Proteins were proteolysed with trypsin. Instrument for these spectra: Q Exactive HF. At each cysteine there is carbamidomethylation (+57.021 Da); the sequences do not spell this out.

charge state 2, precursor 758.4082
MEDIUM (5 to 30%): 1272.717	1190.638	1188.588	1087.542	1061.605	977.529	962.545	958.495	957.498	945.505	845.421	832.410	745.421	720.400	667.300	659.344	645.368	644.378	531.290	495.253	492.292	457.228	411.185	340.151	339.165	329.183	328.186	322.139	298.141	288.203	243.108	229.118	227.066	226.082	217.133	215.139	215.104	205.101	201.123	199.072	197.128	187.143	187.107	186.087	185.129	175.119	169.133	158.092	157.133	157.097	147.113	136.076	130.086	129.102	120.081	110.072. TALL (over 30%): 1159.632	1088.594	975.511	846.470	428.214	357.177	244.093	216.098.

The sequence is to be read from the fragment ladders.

The precursor's neutral mass is 1514.802 Da, given m/z 758.4082 and charge 2+.

y series, read from the C-terminus, beginning at water plus a proton (19.018):
y1 175.119: +156.101 = R
y2 288.203: +113.084 = L/I
y4 531.290: +243.087 = possibly D + Q, or E + N, or G + W
y5 644.378: +113.088 = L/I
y6 745.421: +101.043 = T
y7 846.470: +101.049 = T
y8 975.511: +129.041 = E
y9 1088.594: +113.083 = L/I
y10 1159.632: +71.038 = A
y11 1272.717: +113.085 = L/I
From the last y ion to the intact peptide (MH+): 243.09 = possibly D + Q, or E + N, or G + W

b fragments, read from the N-terminus, starting with one proton (1.007):
b2 244.093: +243.086 = possibly D + Q, or E + N, or G + W
b3 357.177: +113.084 = L/I
b4 428.214: +71.037 = A

Putting the steps together: <243.086>LALETTL<243.087>LR. This is not a full sequence. L is written for L/I.

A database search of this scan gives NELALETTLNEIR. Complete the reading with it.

243.086 Da is NE, whose residues add up to 243.086.
243.087 Da is NE, whose residues add up to 243.086.
Calculated mass 1514.794 Da; observed 1514.802 Da.

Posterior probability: 0.99
Fragment ions: 157.13 is internal LA-CO, 158.09 is y1-NH3, 175.12 is y1, 185.13 is internal LA, 187.14 is internal TL-CO, 197.13 is internal TL-H2O, 215.14 is internal TL, 216.10 is a2, 226.08 is b2-H2O, 227.07 is b2-NH3, 244.09 is b2, 288.20 is y2, 329.18 is a3, 339.17 is b3-H2O, 340.15 is b3-NH3, 357.18 is b3, 411.19 is b4-NH3, 428.21 is b4, 531.29 is y4, 644.38 is y5, 745.42 is y6, 846.47 is y7, 957.50 is y8-H2O, 975.51 is y8, 1088.59 is y9, 1159.63 is y10, 1272.72 is y11
Probable second peptide in the scan: DVITEIADNQEIR (2+), giving 215.10 is b2, 328.19 is b3, 659.34 is y5, 958.50 is y8, 1087.54 is y9, 1188.59 is y10